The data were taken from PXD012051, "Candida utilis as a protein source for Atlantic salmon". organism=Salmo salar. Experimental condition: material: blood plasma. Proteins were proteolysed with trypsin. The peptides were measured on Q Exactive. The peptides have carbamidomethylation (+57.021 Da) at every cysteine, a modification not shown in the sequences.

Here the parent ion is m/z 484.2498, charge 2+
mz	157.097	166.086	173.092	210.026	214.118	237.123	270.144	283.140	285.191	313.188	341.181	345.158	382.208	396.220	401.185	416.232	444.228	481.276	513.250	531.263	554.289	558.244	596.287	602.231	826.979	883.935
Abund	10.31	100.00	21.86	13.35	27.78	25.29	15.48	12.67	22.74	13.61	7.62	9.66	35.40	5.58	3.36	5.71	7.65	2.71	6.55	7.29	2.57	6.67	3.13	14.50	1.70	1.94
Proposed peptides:
1. VGGVMSVTAF (confidence 0.99)
Formula: C43H70N10O13S
Calculated mass: 966.4845 Da
Precursor error: +0.6 ppm
Share of listed intensity explained: 67%
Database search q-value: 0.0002
Specificity: one end was not made by the enzyme
Order not shown by the fragments: V1-G2, V7-T8
Identified fragments: {"y1": 166.086, "b3": 214.118, "y2": 237.123, "a4": 285.191, "int TA": 173.092, "b4": 313.188, "b2": 157.097, "int GGVM": 345.158, "b5": 444.228, "b6": 531.263, "b6-18": 513.250, "a5": 416.232}